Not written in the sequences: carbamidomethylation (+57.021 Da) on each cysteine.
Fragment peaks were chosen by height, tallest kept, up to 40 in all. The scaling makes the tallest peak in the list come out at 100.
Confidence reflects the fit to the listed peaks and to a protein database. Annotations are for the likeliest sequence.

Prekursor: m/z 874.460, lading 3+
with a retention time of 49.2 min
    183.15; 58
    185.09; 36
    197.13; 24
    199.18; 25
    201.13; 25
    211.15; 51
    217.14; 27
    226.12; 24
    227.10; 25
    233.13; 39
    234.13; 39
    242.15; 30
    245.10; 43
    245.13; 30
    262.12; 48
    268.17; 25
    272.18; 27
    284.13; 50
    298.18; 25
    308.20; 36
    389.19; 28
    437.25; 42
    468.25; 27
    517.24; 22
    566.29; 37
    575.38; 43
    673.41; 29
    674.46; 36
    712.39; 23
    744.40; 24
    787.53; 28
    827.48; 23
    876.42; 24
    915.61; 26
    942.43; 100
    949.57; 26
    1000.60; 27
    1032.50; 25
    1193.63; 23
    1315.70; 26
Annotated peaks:
942.43,b8
262.12,b2
245.10,b2-NH3
575.38,y5
437.25,PPIE internal
234.13,a2
566.29,PPIEE internal
674.46,y6
308.20,PPI internal
787.53,y7
389.19,PYQ internal
517.24,PYQQ internal
Plausible peptides: {"NFDPPIEEFNDPYQQLVTTLIK": "60%", "another sequence or form": "40%"}
Precursor neutral mass: 2620.358 Da

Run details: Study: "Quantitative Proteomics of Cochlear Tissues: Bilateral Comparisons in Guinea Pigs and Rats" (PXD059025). Species in the dataset: Rattus norvegicus and Cavia porcellus. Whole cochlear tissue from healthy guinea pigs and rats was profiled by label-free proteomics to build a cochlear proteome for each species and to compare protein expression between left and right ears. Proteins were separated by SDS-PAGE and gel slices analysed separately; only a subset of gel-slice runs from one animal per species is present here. Sample conditions: run type: fraction series; material: cochlea (whole tissue); health: healthy; extract: SDS-PAGE in-gel trypsin digest; fraction: gel slice 4. The protease used was trypsin. Instrument: Q Exactive; fragmentation: HCD.